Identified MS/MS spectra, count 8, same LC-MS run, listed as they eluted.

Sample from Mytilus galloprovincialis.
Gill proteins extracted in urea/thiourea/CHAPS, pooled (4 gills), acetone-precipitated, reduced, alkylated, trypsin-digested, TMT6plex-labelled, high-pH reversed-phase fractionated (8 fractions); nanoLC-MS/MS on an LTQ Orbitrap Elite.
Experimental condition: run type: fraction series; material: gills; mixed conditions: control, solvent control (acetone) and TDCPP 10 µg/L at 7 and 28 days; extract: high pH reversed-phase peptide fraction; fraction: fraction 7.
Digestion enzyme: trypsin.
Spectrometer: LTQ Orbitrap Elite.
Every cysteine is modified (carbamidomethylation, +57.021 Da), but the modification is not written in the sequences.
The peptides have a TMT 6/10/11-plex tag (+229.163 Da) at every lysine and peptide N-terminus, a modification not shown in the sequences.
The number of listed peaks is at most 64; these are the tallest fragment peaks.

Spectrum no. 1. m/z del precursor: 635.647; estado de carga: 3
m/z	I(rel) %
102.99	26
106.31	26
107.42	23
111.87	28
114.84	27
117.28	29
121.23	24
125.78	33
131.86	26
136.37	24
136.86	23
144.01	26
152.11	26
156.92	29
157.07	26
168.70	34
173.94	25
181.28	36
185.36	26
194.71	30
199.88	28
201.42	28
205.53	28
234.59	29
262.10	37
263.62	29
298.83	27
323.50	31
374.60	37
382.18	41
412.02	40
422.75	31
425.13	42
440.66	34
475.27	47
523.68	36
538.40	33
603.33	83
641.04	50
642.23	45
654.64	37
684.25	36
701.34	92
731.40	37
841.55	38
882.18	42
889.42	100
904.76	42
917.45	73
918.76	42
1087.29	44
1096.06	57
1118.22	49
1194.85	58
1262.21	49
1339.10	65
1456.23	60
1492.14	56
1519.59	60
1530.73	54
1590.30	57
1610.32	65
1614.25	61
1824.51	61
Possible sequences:
1. ASSQQGEVTSQSSHSR | 0.90
Intensity explained: 18%; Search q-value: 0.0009; Measured neutral mass: 1903.919 Da
Fragment annotation: 889.42 y8+, 701.34 y6+, 603.33 b4+, 917.45 b7+, 475.27 b3+, 382.18 y3-NH3+, 731.40 b5+

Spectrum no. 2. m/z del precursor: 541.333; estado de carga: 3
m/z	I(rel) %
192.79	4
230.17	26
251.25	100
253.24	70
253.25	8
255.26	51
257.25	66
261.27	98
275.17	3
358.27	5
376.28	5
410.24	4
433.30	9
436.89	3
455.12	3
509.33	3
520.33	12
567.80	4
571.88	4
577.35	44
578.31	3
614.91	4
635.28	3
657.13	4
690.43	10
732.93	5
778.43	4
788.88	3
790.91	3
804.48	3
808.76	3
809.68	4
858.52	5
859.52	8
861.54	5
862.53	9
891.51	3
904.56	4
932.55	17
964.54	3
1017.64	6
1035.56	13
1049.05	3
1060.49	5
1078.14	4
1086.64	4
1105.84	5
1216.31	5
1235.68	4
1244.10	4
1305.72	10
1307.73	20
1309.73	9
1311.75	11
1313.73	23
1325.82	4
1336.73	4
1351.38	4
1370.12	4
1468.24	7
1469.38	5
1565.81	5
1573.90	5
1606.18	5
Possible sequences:
1. KGSSNIGSGK | 0.90
Intensity explained: 19%; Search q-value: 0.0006; Taxon: Mytilus galloprovincialis; Measured neutral mass: 1620.977 Da
Fragment annotation: 577.35 y4+, 230.17 tag ion, 932.55 b5+, 1035.56 y9+, 520.33 y3+, 690.43 y5+, 433.30 y2+, 358.27 y1-H2O+, 376.28 y1+, 904.56 a5+, 891.51 y7+, 804.48 y6+

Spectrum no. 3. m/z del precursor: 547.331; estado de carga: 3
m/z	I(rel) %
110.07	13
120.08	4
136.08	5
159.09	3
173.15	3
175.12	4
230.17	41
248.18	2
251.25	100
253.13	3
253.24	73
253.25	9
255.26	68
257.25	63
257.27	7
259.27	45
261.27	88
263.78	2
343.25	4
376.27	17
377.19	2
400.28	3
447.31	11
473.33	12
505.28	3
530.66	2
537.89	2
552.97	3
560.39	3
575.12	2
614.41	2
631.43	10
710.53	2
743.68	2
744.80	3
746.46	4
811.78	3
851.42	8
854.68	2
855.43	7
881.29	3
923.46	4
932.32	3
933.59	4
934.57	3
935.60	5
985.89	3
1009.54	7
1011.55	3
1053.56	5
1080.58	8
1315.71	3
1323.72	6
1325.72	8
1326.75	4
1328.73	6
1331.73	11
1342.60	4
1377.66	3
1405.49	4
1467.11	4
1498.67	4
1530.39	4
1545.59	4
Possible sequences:
1. KCFDAIAK | 0.90
Intensity explained: 15%; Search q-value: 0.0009; Measured neutral mass: 1638.971 Da
Fragment annotation: 230.17 tag ion, 376.27 y1+, 447.31 y2+, 631.43 y4+, 1080.58 b5+, 1009.54 b4+, 1053.56 y7+, 746.46 y5+, 120.08 immonium F, 560.39 y3+, 505.28 b4++, 614.41 y4-NH3+

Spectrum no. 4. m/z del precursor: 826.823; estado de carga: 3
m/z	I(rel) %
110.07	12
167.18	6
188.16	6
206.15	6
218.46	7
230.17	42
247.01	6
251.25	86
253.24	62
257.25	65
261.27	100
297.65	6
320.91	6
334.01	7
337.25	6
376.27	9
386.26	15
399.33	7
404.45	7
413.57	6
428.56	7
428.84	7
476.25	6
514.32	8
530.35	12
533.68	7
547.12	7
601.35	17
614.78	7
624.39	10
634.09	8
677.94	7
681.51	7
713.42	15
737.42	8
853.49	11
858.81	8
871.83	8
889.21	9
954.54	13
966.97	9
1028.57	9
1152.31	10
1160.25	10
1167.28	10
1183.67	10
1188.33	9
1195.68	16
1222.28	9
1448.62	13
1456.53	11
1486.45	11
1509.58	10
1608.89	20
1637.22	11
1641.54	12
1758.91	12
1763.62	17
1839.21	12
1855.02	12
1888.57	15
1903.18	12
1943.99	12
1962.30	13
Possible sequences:
1. GVQSLPKDQITTQFTK | 0.90
Intensity explained: 15%; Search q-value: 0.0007; Measured neutral mass: 2477.447 Da
Fragment annotation: 230.17 tag ion, 601.35 b4+, 1195.68 y8+, 386.26 b2+, 954.54 y6+, 853.49 y5+, 624.39 y3+, 376.27 y1+, 514.32 b3+

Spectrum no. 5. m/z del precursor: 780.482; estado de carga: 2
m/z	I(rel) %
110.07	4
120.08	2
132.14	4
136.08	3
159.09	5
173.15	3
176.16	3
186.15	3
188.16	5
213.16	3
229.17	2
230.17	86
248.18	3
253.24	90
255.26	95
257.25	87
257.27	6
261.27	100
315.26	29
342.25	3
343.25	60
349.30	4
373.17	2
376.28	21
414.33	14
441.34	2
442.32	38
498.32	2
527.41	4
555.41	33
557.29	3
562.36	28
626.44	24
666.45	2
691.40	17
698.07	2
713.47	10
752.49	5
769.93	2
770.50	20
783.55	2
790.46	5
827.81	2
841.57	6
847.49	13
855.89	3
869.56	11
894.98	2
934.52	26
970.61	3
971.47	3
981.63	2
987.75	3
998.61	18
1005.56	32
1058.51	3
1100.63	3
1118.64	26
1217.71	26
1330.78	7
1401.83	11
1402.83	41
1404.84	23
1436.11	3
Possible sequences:
1. LVLASGVEWK | 0.99
Intensity explained: 51%; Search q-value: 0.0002; Taxon: Mytilus galloprovincialis; Measured neutral mass: 1558.949 Da
Fragment annotation: 230.17 tag ion, 343.25 b1+, 442.32 b2+, 555.41 b3+, 1005.56 y7+, 315.26 a1+, 562.36 y2+, 1118.64 y8+, 934.52 y6+, 1217.71 y9+, 626.44 b4+, 376.28 y1+, 770.50 b6+, 998.61 b8+, 691.40 y3+, 414.33 a2+, 847.49 y5+, 869.56 b7+, 713.47 b5+, 841.57 a7+, 790.46 y4+, 752.49 b6-H2O+, 159.09 immonium W, 527.41 a3+, 970.61 a8+, 1100.63 y8-H2O+, 213.16 int. VL, 373.17 int. SGVE

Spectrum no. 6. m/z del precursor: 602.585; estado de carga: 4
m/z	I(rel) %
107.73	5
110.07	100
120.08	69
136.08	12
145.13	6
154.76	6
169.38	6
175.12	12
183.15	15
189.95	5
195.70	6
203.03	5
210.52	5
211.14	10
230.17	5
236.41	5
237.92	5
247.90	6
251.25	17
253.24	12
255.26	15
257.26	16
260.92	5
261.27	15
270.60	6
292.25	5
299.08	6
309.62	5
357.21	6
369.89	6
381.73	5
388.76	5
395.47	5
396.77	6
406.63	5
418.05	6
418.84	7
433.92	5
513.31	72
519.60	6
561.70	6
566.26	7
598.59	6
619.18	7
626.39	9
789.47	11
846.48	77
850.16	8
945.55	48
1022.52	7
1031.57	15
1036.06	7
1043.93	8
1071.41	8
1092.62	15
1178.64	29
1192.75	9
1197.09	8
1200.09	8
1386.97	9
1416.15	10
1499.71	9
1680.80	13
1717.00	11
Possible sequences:
1. KDDDVFHFVGYLPIAGR | 0.99
Intensity explained: 56%; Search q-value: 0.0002; Measured neutral mass: 2406.311 Da
Fragment annotation: 110.07 immonium H, 846.48 y8+, 513.31 y5+, 120.08 immonium F, 945.55 y9+, 1178.64 b6+, 1031.57 b5+, 183.15 int. LP-CO, 1092.62 y10+, 136.08 immonium Y, 175.12 y1+, 211.14 int. LP, 626.39 y6+, 230.17 tag ion

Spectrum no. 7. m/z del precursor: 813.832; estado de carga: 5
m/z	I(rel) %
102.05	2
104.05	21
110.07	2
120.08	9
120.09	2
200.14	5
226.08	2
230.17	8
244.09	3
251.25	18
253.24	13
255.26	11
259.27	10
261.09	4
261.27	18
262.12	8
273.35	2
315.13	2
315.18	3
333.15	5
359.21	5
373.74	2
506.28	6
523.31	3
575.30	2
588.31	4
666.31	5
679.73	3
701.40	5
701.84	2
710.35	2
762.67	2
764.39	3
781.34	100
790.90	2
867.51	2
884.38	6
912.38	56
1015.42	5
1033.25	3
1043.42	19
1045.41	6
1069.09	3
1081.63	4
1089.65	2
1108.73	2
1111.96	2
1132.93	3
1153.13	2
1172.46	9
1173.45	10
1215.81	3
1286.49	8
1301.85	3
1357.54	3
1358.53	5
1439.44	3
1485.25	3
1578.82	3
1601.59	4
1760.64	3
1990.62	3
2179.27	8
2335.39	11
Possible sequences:
1. EFCDMMENAFNIPNLDKKPLQEVVRPSR | 0.90
Intensity explained: 60%; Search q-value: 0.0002; Taxon: Mytilus galloprovincialis; Measured neutral mass: 4064.124 Da
Fragment annotation: 781.34 b4+, 912.38 b5+, 104.05 immonium M, 1043.42 b6+, 120.08 immonium F, 1172.46 b7+, 230.17 tag ion, 1286.49 b8+, 262.12 int. FN, 884.38 a5+, 506.28 b2+, 359.21 b1+, 333.15 int. NAF, 1358.53 b9+ 13C, 666.31 b3+, 1015.42 a6+, 261.09 int. ME, 1357.54 b9+, 244.09 int. EN, 226.08 int. EN-H2O, 102.05 immonium E, 315.13 int. ENA

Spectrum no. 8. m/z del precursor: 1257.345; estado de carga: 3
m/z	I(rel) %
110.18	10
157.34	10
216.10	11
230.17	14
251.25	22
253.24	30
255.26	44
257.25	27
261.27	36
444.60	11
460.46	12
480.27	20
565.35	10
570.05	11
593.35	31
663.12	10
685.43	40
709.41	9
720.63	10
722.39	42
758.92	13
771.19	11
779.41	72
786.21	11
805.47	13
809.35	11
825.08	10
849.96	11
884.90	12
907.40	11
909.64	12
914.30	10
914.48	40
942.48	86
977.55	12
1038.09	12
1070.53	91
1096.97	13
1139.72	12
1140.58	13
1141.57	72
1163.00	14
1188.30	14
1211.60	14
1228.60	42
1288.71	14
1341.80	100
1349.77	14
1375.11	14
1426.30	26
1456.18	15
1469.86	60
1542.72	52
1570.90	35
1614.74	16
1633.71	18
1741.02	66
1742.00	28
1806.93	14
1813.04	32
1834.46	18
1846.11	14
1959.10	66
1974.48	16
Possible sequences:
1. SYIEGYQASQADAVVFAGLTGAPSKDLVNALR | 0.90
Intensity explained: 58%; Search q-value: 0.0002; Taxon: Mytilus galloprovincialis; Measured neutral mass: 3769.013 Da
Fragment annotation: 1341.80 y10+, 1070.53 b7+, 942.48 b6+, 779.41 b5+, 1141.57 b8+, 1741.02 y15+, 1959.10 y17+, 1469.86 y12+, 1542.72 b12+, 1228.60 b9+, 722.39 b4+, 914.48 a6+, 685.43 y6+, 1570.90 y13+, 593.35 b3+, 480.27 b2+, 230.17 tag ion, 1139.72 y8-H2O+, 216.10 int. SQ, 565.35 a3+